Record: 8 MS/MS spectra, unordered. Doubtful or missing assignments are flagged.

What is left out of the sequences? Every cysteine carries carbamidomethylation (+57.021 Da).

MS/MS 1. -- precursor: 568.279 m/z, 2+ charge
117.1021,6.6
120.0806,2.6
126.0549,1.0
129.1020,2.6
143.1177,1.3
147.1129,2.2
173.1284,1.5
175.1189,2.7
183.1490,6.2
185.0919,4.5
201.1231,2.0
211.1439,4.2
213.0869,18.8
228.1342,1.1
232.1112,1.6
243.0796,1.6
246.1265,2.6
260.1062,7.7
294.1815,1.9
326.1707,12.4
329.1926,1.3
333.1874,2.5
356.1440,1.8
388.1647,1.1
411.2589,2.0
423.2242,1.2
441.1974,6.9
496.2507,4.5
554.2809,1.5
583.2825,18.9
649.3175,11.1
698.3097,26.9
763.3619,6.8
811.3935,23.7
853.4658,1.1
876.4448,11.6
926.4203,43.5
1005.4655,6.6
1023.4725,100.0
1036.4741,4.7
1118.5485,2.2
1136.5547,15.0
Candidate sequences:
* VCLNPEEFK [probable]
Order not fixed by the main ion series: P5-E6
Labelled peaks:
ion	m/z
imm F	120.0806
y1-18	129.1020
y1	147.1129
a2	232.1112
b2	260.1062
y2	294.1815
y3	423.2242
y5	649.3175
y6	763.3619
y7	876.4448
y8	1036.4741

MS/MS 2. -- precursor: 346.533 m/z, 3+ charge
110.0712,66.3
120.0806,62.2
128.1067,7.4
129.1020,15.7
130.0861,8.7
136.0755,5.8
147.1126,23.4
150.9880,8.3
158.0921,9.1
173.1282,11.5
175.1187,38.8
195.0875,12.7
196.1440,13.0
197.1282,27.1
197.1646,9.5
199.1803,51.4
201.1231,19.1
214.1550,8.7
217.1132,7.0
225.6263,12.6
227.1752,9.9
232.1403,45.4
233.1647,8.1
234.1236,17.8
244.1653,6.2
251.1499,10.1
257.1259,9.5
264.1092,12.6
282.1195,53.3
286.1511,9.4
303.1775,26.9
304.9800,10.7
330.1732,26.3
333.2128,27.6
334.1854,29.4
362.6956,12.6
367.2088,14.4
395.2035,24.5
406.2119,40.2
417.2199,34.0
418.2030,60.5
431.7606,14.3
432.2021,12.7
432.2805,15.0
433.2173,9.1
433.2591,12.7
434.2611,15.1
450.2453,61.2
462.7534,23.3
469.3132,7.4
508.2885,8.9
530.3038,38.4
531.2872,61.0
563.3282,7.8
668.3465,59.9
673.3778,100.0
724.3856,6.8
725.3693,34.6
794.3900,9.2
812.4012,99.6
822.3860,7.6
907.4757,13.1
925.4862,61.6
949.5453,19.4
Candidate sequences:
* ILSGHLANGR [probable]
Order not fixed by the main ion series: A7-N8
Labelled peaks:
ion	m/z
imm H	110.0712
y1-17	158.0921
y1	175.1187
a2	199.1803
b2	227.1752
y2	232.1403
internal SGH-18	264.1092
internal SGH	282.1195
y6(2+)	334.1854
y7(2+)	362.6956
internal LSGH	395.2035
y8(2+)	406.2119
y4	417.2199
y9(2+)	462.7534
b5	508.2885
y5	530.3038
y7	724.3856
y8-17	794.3900
y9-17	907.4757

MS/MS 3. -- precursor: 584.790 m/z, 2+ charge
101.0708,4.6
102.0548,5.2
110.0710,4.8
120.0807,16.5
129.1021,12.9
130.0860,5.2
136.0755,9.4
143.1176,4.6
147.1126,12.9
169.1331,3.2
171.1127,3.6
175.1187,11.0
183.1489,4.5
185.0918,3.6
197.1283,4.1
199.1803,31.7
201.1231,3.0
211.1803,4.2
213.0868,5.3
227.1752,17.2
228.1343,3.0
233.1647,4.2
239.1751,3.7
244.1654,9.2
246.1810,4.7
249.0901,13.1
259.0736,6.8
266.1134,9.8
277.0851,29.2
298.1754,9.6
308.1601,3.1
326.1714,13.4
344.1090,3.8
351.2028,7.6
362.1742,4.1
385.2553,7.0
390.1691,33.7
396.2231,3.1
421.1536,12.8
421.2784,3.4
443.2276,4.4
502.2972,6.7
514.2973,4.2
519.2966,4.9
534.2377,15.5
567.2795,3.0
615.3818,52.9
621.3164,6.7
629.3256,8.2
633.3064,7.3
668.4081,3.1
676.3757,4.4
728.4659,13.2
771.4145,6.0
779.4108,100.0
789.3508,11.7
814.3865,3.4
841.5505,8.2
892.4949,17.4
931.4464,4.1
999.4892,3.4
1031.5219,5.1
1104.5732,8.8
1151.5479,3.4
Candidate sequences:
* M(ox)EIPYCIVK [confident]
Order not fixed by the main ion series: M1-E2, P4-Y5, C6-I7
Labelled peaks:
ion	m/z
imm E	102.0548
y1-18	129.1021
y1-17	130.0860
imm Y	136.0755
y1	147.1126
b2-64	213.0868
y2	246.1810
a2	249.0901
b2-18	259.0736
b2	277.0851
b3-64	326.1714
a3	362.1742
b3	390.1691
internal PYC	421.1536
y4	519.2966
internal IPYC	534.2377
internal PYCIV	633.3064
y6	779.4108
y7	892.4949

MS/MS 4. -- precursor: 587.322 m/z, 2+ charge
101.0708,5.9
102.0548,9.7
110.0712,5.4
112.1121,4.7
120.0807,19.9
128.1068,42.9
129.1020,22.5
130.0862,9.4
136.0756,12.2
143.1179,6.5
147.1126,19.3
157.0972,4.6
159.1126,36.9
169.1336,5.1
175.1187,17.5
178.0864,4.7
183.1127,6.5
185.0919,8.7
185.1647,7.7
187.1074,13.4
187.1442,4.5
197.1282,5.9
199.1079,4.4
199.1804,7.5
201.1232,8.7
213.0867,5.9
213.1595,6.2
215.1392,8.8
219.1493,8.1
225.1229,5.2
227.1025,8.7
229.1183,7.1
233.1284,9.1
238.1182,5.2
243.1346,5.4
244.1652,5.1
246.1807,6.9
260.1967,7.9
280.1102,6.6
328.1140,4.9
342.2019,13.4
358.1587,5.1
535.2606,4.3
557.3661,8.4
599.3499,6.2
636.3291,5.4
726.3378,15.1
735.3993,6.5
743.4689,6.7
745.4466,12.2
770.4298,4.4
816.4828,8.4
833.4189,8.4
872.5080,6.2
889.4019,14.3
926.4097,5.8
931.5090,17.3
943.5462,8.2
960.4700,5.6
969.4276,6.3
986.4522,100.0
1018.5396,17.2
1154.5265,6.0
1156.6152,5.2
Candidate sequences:
* ETAEQELLLK [probable]
Order not fixed by the main ion series: E1-T2, Q5-L8
Labelled peaks:
ion	m/z
imm Q	101.0708
a1	102.0548
y1-18	129.1020
y1-17	130.0862
y1	147.1126
b2-18	213.0867
y2	260.1967
y6	743.4689
y7	872.5080
y8	943.5462

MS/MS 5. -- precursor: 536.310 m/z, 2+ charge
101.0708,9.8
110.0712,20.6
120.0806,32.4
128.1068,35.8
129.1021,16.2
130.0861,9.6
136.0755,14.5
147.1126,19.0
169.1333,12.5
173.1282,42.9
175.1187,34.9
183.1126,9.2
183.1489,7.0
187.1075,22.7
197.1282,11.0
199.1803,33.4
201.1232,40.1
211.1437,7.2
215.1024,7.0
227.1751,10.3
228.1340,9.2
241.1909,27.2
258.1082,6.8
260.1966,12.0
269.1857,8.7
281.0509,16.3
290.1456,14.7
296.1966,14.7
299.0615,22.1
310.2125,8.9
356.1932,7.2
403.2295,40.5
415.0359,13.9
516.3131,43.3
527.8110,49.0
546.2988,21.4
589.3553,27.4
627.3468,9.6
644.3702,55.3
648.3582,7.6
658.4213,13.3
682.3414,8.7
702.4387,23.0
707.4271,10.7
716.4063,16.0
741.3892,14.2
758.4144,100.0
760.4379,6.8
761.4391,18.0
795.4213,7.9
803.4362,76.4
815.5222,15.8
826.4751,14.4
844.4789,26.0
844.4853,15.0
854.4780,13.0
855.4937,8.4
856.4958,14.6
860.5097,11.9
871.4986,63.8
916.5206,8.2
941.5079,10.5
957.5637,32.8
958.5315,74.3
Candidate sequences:
* LSLNQIIDR [confident]
Order not fixed by the main ion series: none
Labelled peaks:
ion	m/z
imm Q	101.0708
a2	173.1282
y1	175.1187
b2-18	183.1126
internal II-28	199.1803
b2	201.1232
internal II	227.1751
internal LN	228.1340
y2	290.1456
b3-18	296.1966
internal LNQ	356.1932
y3	403.2295
y4	516.3131
y5-17	627.3468
y5	644.3702
y6-17	741.3892
y6	758.4144
y7-17	854.4780
y7	871.4986
y8-17	941.5079
y8	958.5315

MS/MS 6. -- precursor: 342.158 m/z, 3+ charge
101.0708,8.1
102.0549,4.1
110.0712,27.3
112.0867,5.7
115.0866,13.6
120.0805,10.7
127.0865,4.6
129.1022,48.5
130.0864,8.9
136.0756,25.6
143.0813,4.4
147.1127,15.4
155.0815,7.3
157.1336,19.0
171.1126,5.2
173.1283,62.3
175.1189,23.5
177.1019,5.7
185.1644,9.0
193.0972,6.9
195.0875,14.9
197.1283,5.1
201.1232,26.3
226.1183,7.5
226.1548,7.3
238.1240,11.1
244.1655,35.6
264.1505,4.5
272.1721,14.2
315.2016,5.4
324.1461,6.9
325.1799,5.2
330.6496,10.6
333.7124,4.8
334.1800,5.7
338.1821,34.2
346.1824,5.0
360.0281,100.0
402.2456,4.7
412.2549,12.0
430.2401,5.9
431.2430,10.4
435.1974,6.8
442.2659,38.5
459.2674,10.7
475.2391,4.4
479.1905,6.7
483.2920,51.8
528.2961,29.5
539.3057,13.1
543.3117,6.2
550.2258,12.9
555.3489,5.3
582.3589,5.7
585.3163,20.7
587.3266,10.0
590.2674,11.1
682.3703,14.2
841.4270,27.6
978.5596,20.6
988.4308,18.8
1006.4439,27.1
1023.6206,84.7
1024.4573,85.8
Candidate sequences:
* YRDDHYR [probable]
Order not fixed by the main ion series: Y1-D3
Labelled peaks:
ion	m/z
imm H	110.0712
imm R-17	112.0867
imm Y	136.0756
y1	175.1189
y3(2+)	238.1240
y2	338.1821
b3	435.1974
y3	475.2391
b4	550.2258
y4	590.2674
parent	1024.4573

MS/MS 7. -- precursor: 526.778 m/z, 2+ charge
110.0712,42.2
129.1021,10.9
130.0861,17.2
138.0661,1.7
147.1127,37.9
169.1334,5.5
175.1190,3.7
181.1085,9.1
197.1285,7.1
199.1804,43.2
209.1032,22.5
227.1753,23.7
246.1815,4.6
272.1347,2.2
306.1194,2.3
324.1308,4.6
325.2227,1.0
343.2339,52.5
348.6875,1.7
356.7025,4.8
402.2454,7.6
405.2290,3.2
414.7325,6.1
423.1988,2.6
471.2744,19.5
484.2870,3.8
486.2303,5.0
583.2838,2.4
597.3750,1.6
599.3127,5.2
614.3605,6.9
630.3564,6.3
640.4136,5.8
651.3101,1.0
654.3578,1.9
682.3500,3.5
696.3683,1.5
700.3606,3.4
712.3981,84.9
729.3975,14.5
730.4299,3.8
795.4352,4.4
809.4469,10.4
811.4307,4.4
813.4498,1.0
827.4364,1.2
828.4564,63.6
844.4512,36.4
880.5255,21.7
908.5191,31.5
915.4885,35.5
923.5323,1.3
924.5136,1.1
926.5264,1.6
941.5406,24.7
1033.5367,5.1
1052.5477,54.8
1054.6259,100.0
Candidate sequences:
* HADVLDQVR [confident]
Order not fixed by the main ion series: L5-D6, Q7-V8
Labelled peaks:
ion	m/z
imm H	110.0712
y1	175.1190
a2	181.1085
b2	209.1032
b3-18	306.1194
b3	324.1308
y6-17(2+)	356.7025
y3	402.2454
b4	423.1988
y5	630.3564
b6	651.3101
y6-17	712.3981
y7	844.4512
y8	915.4885
parent	1052.5477

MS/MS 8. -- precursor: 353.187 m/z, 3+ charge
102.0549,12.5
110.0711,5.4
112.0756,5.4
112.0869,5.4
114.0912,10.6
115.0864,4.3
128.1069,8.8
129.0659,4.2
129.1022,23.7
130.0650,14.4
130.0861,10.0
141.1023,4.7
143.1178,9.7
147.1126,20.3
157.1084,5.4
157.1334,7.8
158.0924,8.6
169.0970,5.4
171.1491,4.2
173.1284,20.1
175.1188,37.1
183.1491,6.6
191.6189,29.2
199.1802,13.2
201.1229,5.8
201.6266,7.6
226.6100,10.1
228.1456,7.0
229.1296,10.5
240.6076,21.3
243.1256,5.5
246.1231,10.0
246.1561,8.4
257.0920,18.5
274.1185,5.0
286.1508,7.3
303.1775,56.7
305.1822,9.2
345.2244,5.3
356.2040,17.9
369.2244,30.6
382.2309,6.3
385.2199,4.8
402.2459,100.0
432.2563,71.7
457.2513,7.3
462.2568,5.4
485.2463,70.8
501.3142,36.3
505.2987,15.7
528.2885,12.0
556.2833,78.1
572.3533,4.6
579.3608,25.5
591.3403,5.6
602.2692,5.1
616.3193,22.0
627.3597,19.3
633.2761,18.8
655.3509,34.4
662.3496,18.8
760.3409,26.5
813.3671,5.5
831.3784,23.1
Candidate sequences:
* IIAGTCHSAK [possible]
* ILAGTCHSAK [possible]
Labelled peaks (best match):
ion	m/z
imm H	110.0711
y1-18	129.1022
y1-17	130.0861
y1	147.1126
a2	199.1802
y2-17	201.1229
y3	305.1822
y5	602.2692
y7	760.3409
y8-18	813.3671
y8	831.3784

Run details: The analysed material came from Nicotiana benthamiana. Digestion of the proteins employed trypsin. Fragment peaks have been charge-reduced to 1+ wherever their charge could be determined.